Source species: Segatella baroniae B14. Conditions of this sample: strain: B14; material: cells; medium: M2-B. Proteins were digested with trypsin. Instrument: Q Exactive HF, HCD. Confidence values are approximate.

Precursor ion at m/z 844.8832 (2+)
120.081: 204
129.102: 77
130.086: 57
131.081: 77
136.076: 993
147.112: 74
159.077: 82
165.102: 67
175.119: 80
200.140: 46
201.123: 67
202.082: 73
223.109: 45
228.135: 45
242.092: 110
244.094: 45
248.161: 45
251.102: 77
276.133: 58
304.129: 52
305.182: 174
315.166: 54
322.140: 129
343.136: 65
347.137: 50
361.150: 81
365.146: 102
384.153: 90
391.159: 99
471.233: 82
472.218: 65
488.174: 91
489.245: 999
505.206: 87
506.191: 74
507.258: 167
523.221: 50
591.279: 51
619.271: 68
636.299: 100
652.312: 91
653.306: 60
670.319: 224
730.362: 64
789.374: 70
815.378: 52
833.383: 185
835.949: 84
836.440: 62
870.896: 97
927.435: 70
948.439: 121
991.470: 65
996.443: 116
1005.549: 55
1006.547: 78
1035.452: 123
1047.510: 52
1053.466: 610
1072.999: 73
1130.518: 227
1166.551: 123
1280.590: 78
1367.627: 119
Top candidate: SAYSNIGYYYW(ox)GTK
Estimated confidence: strong, 90%
Modified residues: oxidation on W11
Calculated mass: 1687.7518 Da
Matched intensity: 72%
Bonds covered: 12 of 13
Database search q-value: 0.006
From protein: TPR domain protein (PBR_1107, D8E017)
Location: 418-431
Taxon: Segatella baroniae
Peak annotations:
489.245 → y(4)-H2O
136.076 → Imm-Y
1053.466 → y(8)
670.319 → y(5)
833.383 → y(6)
305.182 → y(3)
507.258 → y(4)
322.140 → b(3)
1035.452 → y(8)-H2O
1166.551 → y(9)
1367.627 → y(11)
996.443 → y(7)
365.146 → internal YSN
636.299 → b(6)
391.159 → b(4)-H2O
652.312 → y(5)-H2O
384.153 → internal GYY
505.206 → b(5)-H2O
159.077 → b(2)
361.150 → internal W(ox)GT
1280.590 → y(10)
251.102 → internal YS
131.081 → a(2)
129.102 → y(1)-H2O
147.112 → y(1)
506.191 → b(5)-NH3
202.082 → internal SN
619.271 → b(6)-NH3
130.086 → y(1)-NH3
315.166 → internal SNI
815.378 → y(6)-H2O
304.129 → b(3)-H2O
347.137 → internal YSN-H2O
200.140 → internal NI-CO
228.135 → internal NI
223.109 → internal YS-CO
248.161 → y(2)